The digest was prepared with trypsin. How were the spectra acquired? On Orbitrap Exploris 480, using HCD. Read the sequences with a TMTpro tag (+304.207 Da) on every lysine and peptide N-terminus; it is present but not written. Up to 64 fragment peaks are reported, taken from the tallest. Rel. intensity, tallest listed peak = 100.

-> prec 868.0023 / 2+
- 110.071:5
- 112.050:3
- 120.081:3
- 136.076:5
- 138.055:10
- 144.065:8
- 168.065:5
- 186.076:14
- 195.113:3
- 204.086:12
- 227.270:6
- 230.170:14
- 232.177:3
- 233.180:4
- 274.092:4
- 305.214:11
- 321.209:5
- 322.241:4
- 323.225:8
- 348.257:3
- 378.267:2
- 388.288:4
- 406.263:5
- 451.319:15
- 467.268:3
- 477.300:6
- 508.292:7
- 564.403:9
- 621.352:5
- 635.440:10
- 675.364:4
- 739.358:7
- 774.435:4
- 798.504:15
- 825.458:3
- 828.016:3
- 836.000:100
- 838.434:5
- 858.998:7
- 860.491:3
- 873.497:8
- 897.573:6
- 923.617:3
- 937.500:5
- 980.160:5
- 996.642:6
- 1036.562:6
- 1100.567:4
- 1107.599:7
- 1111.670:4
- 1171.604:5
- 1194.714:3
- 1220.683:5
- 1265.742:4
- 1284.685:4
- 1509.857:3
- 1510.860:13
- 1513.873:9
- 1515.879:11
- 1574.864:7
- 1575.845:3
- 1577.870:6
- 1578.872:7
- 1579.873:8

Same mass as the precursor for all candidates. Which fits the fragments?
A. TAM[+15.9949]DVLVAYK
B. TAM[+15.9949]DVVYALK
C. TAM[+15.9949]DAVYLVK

Best fit: B
Matched fragment ions of the b and y series: 9 for A, 15 for B and 7 for C.

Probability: 0.99
Fragment assignments:
451.319: y1
564.403: y2
635.440: y3
798.504: y4
897.573: y5
996.642: y6
1111.670: y7
406.263: b1
477.300: b2
739.358: b4
838.434: b5
937.500: b6
1100.567: b7
1171.604: b8
1284.685: b9
1194.714: y8-64
1265.742: y9-64
675.364: b4-64
774.435: b5-64
873.497: b6-64
1036.562: b7-64
1107.599: b8-64
1220.683: b9-64
378.267: a1
836.000: precursor-64(2+)
858.998: precursor-18(2+)
136.076: immonium Y
305.214: cleaved tag